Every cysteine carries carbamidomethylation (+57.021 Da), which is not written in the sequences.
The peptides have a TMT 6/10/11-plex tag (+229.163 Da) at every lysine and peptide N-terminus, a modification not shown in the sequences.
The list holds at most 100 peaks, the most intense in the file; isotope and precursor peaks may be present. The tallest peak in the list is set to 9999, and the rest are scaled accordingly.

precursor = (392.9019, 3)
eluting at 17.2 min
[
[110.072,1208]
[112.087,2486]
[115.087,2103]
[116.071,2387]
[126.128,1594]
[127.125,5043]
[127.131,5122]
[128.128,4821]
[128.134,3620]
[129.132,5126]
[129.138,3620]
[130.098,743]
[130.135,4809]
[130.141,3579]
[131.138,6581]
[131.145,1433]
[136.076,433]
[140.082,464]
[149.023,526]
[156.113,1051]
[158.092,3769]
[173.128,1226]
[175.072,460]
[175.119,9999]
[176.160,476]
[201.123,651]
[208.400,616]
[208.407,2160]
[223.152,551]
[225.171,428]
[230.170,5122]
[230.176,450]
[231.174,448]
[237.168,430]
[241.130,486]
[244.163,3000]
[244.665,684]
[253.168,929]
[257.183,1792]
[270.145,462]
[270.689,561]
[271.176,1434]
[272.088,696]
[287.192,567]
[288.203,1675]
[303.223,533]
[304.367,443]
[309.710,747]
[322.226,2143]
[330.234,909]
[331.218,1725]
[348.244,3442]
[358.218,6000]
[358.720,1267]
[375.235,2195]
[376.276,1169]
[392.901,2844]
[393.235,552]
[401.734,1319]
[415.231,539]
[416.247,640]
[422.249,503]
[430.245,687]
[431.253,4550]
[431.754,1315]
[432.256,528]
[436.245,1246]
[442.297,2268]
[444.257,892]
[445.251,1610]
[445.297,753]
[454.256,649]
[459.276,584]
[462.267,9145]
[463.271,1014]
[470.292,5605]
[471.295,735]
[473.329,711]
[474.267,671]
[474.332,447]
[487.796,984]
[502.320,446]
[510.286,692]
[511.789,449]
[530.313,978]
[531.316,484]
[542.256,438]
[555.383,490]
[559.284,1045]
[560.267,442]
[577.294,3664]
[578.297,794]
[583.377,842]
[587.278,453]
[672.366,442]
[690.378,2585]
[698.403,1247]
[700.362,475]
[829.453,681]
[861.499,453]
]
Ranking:
1. TRLDSSIR | 99%
Monoisotopic mass: 1175.6825 Da; Bond coverage: 7 of 7; Protein: Ras GTPase-activating-like protein IQGAP1 (IQGAP1, P46940); Precursor neutral mass: 1175.684 Da; Residues whose order the peaks leave open: none
Fragment ions: immonium R-NH3 at 112.087; reporter ion at 126.128; reporter ion at 127.125; reporter ion at 127.131; reporter ion at 128.128; reporter ion at 128.134; reporter ion at 129.132; reporter ion at 129.138; reporter ion at 130.135; reporter ion at 130.141; reporter ion at 131.138; reporter ion at 131.145; y1-NH3 at 158.092; internal SI-CO at 173.128; internal SS at 175.072; y1 at 175.119; internal SI at 201.123; cleaved tag at 230.170; cleaved tag 13C at 231.174; b2++ at 244.163; b2++ 13C at 244.665; y2-NH3 at 271.176; y2 at 288.203; a1 at 303.223; b1 at 331.218; b4++ at 358.218; b4++ 13C at 358.720; y3 at 375.235; prec+++ at 392.901; prec+++ 13C at 393.235; b5++ at 401.734; y7-NH3++ at 415.231; b6-H2O++ at 436.245; y4-H2O at 444.257; b6++ at 445.251; y4 at 462.267; y4 13C at 463.271; b2-NH3 at 470.292; b2-NH3 13C at 471.295; y5-H2O at 559.284; y5-NH3 at 560.267; y5 at 577.294; y5 13C at 578.297; b3-NH3 at 583.377; y6-H2O at 672.366; y6 at 690.378; b4-NH3 at 698.403; y7-NH3 at 829.453

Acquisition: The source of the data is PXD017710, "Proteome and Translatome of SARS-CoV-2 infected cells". Derived from Homo sapiens. Sample conditions: run type: fraction series; material: cells; fraction: 4. The digesting enzyme was trypsin. Fragment spectra were generated by HCD and measured on Q Exactive HF.